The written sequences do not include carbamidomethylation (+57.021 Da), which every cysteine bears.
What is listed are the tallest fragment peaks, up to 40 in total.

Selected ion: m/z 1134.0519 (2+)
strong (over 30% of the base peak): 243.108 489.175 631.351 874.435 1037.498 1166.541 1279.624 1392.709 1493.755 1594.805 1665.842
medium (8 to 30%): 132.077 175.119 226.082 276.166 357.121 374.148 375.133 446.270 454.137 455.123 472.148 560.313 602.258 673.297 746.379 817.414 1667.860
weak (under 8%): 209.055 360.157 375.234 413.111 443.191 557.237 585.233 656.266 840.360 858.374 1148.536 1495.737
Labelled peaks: 175.119: y1, 276.166: y2, 375.234: y3, 446.270: y4, 560.313: y5, 631.351: y6, 746.379: y7, 817.414: y8, 874.435: y9, 1037.498: y10, 1166.541: y11, 1279.624: y12, 1392.709: y13, 1493.755: y14, 1594.805: y15, 1665.842: y16, 243.108: b2, 374.148: b3, 489.175: b4, 602.258: b5, 673.297: b6, 1148.536: y11-H2O, 226.082: b2-NH3, 357.121: b3-NH3, 472.148: b4-NH3, 585.233: b5-NH3, 656.266: b6-NH3, 360.157: int(MDI), 375.133: int(QMD)
Hits:
* NQMDIATTLLEYGADANAVTR (99%)
Error: -0.3 ppm; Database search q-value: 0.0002; Neutral mass: 2266.089 Da; Residues whose order the peaks leave open: N1-Q2

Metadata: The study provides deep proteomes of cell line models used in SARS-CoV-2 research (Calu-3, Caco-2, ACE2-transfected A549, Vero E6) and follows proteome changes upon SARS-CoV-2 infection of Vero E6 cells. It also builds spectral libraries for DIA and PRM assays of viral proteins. Digestion enzyme: trypsin. The peptides were measured on Orbitrap Fusion Lumos.